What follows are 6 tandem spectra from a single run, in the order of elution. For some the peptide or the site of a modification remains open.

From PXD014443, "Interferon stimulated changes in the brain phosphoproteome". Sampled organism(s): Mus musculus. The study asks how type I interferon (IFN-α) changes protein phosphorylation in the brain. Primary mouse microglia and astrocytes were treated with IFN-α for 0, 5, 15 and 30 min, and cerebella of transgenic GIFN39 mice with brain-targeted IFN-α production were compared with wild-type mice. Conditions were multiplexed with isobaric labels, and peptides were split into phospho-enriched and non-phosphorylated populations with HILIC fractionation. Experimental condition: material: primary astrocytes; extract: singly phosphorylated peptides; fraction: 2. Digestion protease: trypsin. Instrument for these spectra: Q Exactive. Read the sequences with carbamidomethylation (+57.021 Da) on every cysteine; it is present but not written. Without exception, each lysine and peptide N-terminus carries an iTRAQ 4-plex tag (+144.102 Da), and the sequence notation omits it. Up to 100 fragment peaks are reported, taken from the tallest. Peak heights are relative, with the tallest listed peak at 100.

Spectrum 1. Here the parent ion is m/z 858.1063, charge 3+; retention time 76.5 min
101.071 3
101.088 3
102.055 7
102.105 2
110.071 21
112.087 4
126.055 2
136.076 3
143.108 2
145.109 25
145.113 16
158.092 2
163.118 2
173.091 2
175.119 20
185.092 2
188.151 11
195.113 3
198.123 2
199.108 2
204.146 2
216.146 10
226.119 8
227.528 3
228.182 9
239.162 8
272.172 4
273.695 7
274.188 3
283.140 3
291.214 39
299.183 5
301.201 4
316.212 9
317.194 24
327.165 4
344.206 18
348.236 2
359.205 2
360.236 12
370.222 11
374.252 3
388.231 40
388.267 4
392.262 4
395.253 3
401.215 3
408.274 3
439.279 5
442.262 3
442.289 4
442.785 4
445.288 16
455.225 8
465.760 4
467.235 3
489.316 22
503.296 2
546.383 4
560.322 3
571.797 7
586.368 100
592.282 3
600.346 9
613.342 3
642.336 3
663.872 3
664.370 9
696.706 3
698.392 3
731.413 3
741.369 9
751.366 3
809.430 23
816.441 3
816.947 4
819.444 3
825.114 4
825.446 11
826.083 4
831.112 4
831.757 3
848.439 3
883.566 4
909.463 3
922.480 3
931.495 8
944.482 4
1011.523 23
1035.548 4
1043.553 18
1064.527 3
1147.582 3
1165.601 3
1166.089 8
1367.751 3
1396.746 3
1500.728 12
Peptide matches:
1. ATAPQT(+79.97)QHVSPMRQVEPPTK picked at isotope +1 [0.70]
2. ATAPQTQHVS(+79.97)PMRQVEPPTK picked at isotope +1 [0.25]
The site of the modification is ambiguous.
Ion assignments, taking the likeliest candidate: 586.368 = y4, 388.231 = b3, 291.214 = y1, 145.109 = cleaved tag, 317.194 = b2, 489.316 = y3, 110.071 = immonium H, 1043.553 = y17-H3PO4(2+), 360.236 = a3, 188.151 = a1, 370.222 = b3-H2O, 825.446 = y13(2+), 216.146 = b1, 664.370 = y10(2+)+i, 741.369 = internal PMRQVE, 226.119 = internal PQ, 102.055 = immonium E, 299.183 = b2-H2O, 392.262 = y2, 112.087 = immonium R-NH3, 825.114 = p-H3PO4(3+), 816.947 = y13-H2O(2+)+i, 944.482 = b16-H3PO4(2+), 816.441 = y13-H2O(2+), 374.252 = y2-H2O, 195.113 = internal PP, 663.872 = y10(2+), 1396.746 = y11-NH3, 613.342 = b5, 101.071 = immonium Q, 274.188 = y1-NH3, 173.091 = internal TA, 185.092 = internal SP, 199.108 = internal PT, 198.123 = internal PQ-CO

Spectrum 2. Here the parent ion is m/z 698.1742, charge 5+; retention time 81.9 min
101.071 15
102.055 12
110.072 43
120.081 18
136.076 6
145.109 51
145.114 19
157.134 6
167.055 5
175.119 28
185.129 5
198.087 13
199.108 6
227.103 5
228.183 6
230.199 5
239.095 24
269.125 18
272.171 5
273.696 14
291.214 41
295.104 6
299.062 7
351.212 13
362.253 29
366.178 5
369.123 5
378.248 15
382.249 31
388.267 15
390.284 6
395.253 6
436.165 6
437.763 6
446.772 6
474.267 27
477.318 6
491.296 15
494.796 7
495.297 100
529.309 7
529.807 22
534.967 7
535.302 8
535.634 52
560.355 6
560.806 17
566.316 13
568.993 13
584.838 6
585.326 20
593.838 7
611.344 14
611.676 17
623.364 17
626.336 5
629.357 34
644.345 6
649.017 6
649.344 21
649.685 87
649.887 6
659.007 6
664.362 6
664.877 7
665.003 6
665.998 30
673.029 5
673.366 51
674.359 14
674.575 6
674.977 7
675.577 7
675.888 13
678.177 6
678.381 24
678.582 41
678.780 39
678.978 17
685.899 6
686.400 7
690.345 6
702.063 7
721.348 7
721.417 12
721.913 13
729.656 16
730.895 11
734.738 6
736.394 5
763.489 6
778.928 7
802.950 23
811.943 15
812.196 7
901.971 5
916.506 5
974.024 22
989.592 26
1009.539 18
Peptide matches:
1. ITDSEASKPKDVQDAIAQS(+79.97)PEKEAK picked at isotope +1 [0.99]
Ion assignments: 495.297 = y6(2+), 649.685 = b14(3+), 535.634 = b11(3+), 673.366 = b15(3+), 145.109 = cleaved tag, 678.582 = p-H3PO4(5+)+i, 291.214 = y1, 678.780 = p-H3PO4(5+)+2i, 629.357 = y9-H3PO4(2+), 382.249 = y4(2+), 362.253 = y2, 474.267 = b3, 989.592 = y6, 678.381 = p-H3PO4(5+), 802.950 = b11(2+), 974.024 = b14(2+), 529.807 = y7-H3PO4(2+), 1009.539 = b15(2+), 678.978 = p-H3PO4(5+)+3i, 611.676 = b13(3+)+i, 560.806 = b8(2+), 101.071 = immonium Q, 491.296 = y3, 611.344 = b13(3+), 721.913 = y11-H3PO4(2+)+i, 102.055 = immonium E, 721.417 = y11-H3PO4(2+), 686.400 = y10-H3PO4(2+)+i, 778.928 = y12-H3PO4(2+), 593.838 = y8-H3PO4(2+), 734.738 = b17(3+), 437.763 = y5-H2O(2+), 685.899 = y10-H3PO4(2+), 157.134 = internal AI-CO, 199.108 = internal PE-CO, 690.345 = b5, 763.489 = y4, 446.772 = y5(2+), 916.506 = b13(2+), 230.199 = a1, 185.129 = internal AI, 227.103 = internal PE

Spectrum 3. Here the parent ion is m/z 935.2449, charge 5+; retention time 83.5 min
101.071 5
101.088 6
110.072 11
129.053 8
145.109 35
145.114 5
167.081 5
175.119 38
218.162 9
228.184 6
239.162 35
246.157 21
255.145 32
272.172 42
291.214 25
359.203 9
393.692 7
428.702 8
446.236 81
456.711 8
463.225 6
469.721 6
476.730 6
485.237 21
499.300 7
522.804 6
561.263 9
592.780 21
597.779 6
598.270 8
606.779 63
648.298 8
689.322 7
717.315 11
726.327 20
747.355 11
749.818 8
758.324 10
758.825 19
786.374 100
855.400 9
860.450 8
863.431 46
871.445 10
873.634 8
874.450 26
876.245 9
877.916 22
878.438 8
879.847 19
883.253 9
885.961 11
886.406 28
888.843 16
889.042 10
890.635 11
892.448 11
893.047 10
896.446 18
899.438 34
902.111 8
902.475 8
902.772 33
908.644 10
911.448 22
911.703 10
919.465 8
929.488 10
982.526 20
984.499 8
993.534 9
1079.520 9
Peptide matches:
1. TWHERDQDM(+15.99)SS(+79.97)PTTMKKPEKPLFSSTS(+79.97)PQDSSPR picked at isotope +1 [0.55]
2. TWHERDQDM(+15.99)S(+79.97)SPTTMKKPEKPLFSSTS(+79.97)PQDSSPR picked at isotope +1 [0.10]
The site of the modification is ambiguous.
Ion assignments, taking the likeliest candidate: 786.374 = y7, 446.236 = y4, 606.779 = b8(2+), 272.172 = y2, 175.119 = y1, 145.109 = cleaved tag, 255.145 = y2-NH3, 246.157 = b1, 485.237 = b6(2+), 758.825 = b11-H3PO4(2+)+i, 110.072 = immonium H, 758.324 = b11-H3PO4(2+), 561.263 = y5, 1079.520 = b7-H2O, 855.400 = y8-H3PO4, 218.162 = a1, 359.203 = y3, 598.270 = b8-NH3(2+), 499.300 = internal KPE, 689.322 = y6, 393.692 = y7(2+), 597.779 = b8-H2O(2+), 101.071 = immonium Q

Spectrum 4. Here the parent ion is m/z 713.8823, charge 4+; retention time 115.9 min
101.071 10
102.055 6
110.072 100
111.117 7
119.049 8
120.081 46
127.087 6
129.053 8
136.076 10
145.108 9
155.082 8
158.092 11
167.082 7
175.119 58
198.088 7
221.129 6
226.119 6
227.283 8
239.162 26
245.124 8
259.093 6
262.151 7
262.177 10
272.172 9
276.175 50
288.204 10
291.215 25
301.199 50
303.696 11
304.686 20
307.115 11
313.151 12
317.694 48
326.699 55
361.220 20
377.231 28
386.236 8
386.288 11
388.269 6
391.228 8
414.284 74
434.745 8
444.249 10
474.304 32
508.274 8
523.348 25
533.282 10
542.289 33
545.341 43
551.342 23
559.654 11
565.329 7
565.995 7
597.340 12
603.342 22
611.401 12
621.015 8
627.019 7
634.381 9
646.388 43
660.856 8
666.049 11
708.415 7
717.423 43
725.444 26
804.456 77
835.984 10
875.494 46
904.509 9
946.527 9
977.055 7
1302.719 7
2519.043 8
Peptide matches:
1. GVLHT(+79.97)FSQSPKLQNAASATALVSR picked at isotope +1 [0.85]
2. GVLHTFS(+79.97)QSPKLQNAASATALVSR picked at isotope +1 [0.15]
The site of the modification is ambiguous.
Ion assignments, taking the likeliest candidate: 110.072 = immonium H, 804.456 = y8, 414.284 = b3, 175.119 = y1, 276.175 = b4(2+), 301.199 = b2, 317.694 = b5-H3PO4(2+), 875.494 = y9, 120.081 = immonium F, 646.388 = y6, 717.423 = y7, 545.341 = y5, 542.289 = b9-H3PO4(2+), 474.304 = y4, 725.444 = internal PKLQN, 523.348 = a4, 551.342 = b4, 361.220 = y3, 611.401 = internal PKLQ, 313.151 = internal QSP, 386.288 = a3, 158.092 = y1-NH3, 835.984 = y15(2+), 101.071 = immonium Q, 634.381 = b5-H3PO4, 946.527 = y10, 145.108 = cleaved tag, 904.509 = b14-H3PO4(2+), 434.745 = b7-H3PO4(2+), 391.228 = b6-H3PO4(2+), 245.124 = y2-NH3, 262.151 = y2

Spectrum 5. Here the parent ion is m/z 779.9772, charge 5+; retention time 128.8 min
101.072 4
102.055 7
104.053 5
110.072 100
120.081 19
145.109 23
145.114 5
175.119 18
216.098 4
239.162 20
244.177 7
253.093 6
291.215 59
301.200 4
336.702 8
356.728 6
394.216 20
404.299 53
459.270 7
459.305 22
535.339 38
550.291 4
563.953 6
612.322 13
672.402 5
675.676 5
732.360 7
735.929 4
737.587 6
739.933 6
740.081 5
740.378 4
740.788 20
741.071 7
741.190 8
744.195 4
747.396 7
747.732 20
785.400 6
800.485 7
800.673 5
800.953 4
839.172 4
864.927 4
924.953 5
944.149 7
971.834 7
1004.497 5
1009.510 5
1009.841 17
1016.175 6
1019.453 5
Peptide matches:
1. VSQVS(+79.97)LESLEKENVQS(+79.97)PRYLEEDDHMIK picked at isotope +1 [0.50]
2. VSQVS(+79.97)LESLEKENVQSPRY(+79.97)LEEDDHMIK picked at isotope +1 [0.10]
3. VSQVSLES(+79.97)LEKENVQS(+79.97)PRYLEEDDHMIK picked at isotope +1 [0.10]
4. VSQVS(+79.97)LES(+79.97)LEKENVQSPRYLEEDDHMIK picked at isotope +1 [0.05]
The site of the modification is ambiguous.
Ion assignments, taking the likeliest candidate: 110.072 = immonium H, 291.215 = y1, 404.299 = y2, 535.339 = y3, 145.109 = cleaved tag, 394.216 = y5(2+), 336.702 = y4(2+), 244.177 = b1, 102.055 = immonium E, 459.270 = b3, 563.953 = y12(3+), 253.093 = internal DH, 672.402 = y4, 104.053 = immonium M, 101.072 = immonium Q, 735.929 = b11-H3PO4(2+), 216.098 = internal SQ

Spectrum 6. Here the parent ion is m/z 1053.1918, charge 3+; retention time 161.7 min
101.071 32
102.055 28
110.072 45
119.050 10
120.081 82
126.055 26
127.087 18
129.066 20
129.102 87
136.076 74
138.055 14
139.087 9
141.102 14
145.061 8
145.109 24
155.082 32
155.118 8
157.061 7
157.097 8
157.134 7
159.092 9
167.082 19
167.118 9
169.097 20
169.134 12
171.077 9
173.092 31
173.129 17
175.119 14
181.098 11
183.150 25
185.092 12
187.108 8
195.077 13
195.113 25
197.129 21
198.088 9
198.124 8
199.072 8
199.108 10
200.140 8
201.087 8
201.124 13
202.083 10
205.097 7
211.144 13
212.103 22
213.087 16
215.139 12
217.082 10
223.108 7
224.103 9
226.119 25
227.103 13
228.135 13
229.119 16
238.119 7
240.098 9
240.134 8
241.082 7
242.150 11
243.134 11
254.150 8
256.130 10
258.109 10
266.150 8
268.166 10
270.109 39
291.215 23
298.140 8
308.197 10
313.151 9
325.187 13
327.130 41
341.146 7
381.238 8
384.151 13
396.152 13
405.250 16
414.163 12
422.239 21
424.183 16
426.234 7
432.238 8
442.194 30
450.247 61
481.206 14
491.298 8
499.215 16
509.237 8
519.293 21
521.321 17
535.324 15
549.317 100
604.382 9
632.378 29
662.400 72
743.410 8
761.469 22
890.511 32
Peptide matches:
1. FSAVLVEPPPLNLPSAGLS(+79.97)SQELSGPGDGP picked at isotope +1 [0.25]
2. FSAVLVEPPPLNLPSAGLSS(+79.97)QELSGPGDGP picked at isotope +1 [0.25]
3. FSAVLVEPPPLNLPS(+79.97)AGLSSQELSGPGDGP picked at isotope +1 [0.25]
4. FSAVLVEPPPLNLPSAGLSSQELS(+79.97)GPGDGP picked at isotope +1 [0.10]
The site of the modification is ambiguous.
Ion assignments, taking the likeliest candidate: 549.317 = b4, 120.081 = immonium F, 662.400 = b5, 450.247 = b3, 327.130 = y4-H2O, 270.109 = y3-H2O, 101.071 = immonium Q, 155.082 = y2-H2O, 890.511 = b7, 173.092 = y2, 442.194 = y5, 632.378 = internal PPPLNL, 102.055 = immonium E, 145.109 = cleaved tag, 212.103 = internal GPG, 761.469 = b6, 422.239 = internal PPLN, 519.293 = internal PPPLN, 521.321 = a4, 405.250 = internal PPPL, 499.215 = y6, 424.183 = y5-H2O, 535.324 = internal PPLNL, 481.206 = y6-H2O, 325.187 = internal PLN, 242.150 = internal AGL, 308.197 = internal PPL, 256.130 = internal PSA, 313.151 = internal PSAG, 432.238 = b3-H2O, 238.119 = internal PSA-H2O, 426.234 = internal PSAGL